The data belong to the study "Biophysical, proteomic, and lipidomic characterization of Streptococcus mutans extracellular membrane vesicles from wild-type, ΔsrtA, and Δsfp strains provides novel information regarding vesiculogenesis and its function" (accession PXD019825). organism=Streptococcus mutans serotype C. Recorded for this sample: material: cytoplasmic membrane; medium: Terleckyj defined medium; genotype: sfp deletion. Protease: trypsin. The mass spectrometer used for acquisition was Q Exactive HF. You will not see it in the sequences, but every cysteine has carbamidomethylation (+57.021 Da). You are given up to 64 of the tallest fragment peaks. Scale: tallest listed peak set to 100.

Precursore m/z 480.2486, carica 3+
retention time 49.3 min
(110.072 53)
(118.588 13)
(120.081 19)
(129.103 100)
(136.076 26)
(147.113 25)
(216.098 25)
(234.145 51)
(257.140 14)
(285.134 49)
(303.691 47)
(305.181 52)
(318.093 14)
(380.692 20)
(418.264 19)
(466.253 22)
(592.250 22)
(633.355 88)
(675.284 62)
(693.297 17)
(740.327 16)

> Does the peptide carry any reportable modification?
No reportable modification.

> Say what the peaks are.
147.11 -> y1+ | 234.15 -> y2+ | 305.18 -> y3+ | 418.26 -> y4+ | 633.36 -> y6+ | 285.13 -> b2+ | 592.25 -> b5+ | 693.30 -> b6+ | 129.10 -> y1-H2O+ | 675.28 -> b6-H2O+ | 257.14 -> a2+ | 216.10 -> int SQ | 110.07 -> imm H | 120.08 -> imm F | 136.08 -> imm Y

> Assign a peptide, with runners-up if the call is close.
1. HFSYGTLSQIASK 0.99

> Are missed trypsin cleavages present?
No missed sites.

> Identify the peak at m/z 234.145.
m/z 234.145 is assigned as y2+, that is, the last 2 residues (SK), charge 1+.

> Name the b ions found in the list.
b2, b5 and b6.

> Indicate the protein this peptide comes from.
Protein DltD (dlt4, Q7BU39), residues 241 to 253 (not unique: other genes encoding it, 1).